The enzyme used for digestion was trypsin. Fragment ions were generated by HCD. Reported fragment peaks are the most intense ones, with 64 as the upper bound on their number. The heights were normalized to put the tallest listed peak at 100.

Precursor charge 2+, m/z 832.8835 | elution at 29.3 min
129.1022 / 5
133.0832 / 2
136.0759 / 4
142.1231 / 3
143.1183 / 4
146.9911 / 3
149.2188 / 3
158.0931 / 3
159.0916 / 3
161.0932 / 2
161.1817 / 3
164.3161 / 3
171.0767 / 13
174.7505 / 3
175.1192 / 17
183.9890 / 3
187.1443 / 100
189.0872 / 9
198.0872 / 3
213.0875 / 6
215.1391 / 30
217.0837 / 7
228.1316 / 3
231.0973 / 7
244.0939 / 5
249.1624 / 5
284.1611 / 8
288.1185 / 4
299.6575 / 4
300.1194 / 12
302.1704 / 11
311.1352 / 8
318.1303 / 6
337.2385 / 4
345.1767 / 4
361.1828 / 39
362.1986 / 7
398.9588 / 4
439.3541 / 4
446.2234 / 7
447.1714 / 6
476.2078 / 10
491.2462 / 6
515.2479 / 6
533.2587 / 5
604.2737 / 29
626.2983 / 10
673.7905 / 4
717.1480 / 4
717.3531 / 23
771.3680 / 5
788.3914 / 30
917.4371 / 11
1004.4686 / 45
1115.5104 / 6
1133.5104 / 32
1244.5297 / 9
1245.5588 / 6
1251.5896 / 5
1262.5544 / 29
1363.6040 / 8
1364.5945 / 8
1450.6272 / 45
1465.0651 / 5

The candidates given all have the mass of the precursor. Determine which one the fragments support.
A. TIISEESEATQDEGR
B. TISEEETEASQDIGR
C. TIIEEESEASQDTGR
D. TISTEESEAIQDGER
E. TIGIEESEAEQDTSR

D
Looking at matched b and y ions, we get 6 for A, 5 for B, 3 for C, 14 for D and 3 for E.

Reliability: firm
Fragment ions:
158.0931	y1-NH3
161.0932	int ST-CO
171.0767	int ST-H2O
175.1192	y1
187.1443	a2
189.0872	int ST
213.0875	int TE-H2O
215.1391	b2
217.0837	int ES
231.0973	int TE
244.0939	int QD
284.1611	b3-H2O
288.1185	int SEA
300.1194	int STE-H2O
302.1704	b3
318.1303	int STE
361.1828	y3
447.1714	int STEE
476.2078	y4
604.2737	y5
673.7905	y12-NH3 2+
717.3531	y6
771.3680	y7-NH3
788.3914	y7
917.4371	y8
1004.4686	y9
1115.5104	y10-H2O
1133.5104	y10
1244.5297	y11-H2O
1262.5544	y11
1363.6040	y12
1450.6272	y13